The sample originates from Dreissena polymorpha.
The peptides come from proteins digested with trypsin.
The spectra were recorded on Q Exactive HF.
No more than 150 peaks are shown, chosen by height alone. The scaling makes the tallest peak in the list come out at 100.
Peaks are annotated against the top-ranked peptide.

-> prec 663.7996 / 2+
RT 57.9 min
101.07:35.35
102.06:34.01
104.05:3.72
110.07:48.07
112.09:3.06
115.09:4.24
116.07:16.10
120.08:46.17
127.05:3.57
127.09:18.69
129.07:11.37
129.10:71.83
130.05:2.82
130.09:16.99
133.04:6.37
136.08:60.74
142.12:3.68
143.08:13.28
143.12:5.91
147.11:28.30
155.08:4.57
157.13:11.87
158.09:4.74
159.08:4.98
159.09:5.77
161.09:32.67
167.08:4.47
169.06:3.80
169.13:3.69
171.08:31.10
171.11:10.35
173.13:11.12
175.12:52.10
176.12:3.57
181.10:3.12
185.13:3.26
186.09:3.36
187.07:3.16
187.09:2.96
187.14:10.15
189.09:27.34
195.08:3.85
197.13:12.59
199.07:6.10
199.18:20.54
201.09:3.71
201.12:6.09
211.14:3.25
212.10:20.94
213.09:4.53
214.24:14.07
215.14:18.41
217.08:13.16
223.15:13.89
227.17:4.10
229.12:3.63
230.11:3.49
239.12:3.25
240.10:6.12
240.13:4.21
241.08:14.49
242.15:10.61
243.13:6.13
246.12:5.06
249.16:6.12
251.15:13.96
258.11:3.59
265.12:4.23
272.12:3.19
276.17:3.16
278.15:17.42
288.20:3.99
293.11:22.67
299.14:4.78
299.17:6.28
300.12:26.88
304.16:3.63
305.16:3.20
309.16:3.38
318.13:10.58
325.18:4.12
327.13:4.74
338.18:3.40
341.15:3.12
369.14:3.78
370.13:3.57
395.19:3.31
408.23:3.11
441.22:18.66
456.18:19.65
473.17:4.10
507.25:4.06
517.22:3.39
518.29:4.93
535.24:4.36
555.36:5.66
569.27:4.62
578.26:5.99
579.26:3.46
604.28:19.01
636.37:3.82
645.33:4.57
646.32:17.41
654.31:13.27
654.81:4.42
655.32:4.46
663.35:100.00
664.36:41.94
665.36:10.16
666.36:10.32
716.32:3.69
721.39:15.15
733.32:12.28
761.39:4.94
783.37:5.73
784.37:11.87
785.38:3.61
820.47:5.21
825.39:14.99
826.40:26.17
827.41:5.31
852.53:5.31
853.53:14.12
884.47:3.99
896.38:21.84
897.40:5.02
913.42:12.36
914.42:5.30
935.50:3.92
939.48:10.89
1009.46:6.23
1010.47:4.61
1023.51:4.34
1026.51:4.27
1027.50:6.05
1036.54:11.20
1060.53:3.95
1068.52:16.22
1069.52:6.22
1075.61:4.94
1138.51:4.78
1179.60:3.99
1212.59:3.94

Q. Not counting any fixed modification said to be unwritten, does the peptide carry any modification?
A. No, there is none to report.

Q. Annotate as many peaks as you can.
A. 102.06 immonium E, 104.05 immonium M, 129.10 y1-H2O, 130.09 y1-NH3, 136.08 immonium Y, 147.11 y1, 161.09 a2, 171.08 b2-H2O, 189.09 b2, 278.15 y2, 300.12 b3-H2O, 318.13 b3, 456.18 internal YEY, 535.24 internal ELYE, 604.28 y4, 733.32 y5, 896.38 y6, 1009.46 y7, 1010.47 y7 isotope, 1138.51 y8

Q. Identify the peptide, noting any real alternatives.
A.
1. TSELYEYYMK | secure

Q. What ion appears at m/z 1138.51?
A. You are looking at y8 at m/z 1138.51, which corresponds to the last 8 residues (ELYEYYMK), charge 1+.

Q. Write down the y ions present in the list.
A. y1, y2, y4, y5, y6, y7 and y8.